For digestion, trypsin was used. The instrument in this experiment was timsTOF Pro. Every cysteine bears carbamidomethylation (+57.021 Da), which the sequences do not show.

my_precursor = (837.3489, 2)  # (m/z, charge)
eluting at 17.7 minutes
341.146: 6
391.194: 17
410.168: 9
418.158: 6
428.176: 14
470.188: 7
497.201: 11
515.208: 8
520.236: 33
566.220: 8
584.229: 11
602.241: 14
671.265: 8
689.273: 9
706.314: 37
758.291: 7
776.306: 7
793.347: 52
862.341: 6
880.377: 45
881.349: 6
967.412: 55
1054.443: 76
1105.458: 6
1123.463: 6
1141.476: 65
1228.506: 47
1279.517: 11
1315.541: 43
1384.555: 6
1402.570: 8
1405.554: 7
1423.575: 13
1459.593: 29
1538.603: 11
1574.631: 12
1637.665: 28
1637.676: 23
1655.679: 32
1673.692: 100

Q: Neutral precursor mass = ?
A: The calculation (m/z − 1.00728) × 2 returns 1672.683 Da.

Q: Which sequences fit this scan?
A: {"VDGSSSSSSSSWEESR": "99%"}

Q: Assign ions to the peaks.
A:
341.146	b4-H2O
391.194	y3
428.176	b5-H2O
515.208	b6-H2O
520.236	y4
602.241	b7-H2O
689.273	b8-H2O
706.314	y5
776.306	b9-H2O
793.347	y6
880.377	y7
881.349	b10
967.412	y8
1054.443	y9
1123.463	y10-H2O
1141.476	y10
1228.506	y11
1315.541	y12
1384.555	y13-H2O
1402.570	y13
1459.593	y14
1574.631	y15
1673.692	precursor

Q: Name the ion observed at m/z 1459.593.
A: The annotation at m/z 1459.593 is y14, which stands for the last 14 residues (GSSSSSSSSWEESR), charge 1+.

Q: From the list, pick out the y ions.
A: y3, y4, y5, y6, y7, y8, y9, y10, y11, y12, y13, y14 and y15.

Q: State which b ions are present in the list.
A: b10.

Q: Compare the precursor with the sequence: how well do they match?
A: The calculated value is m/z 837.3479, and the resulting error is +1.2 ppm.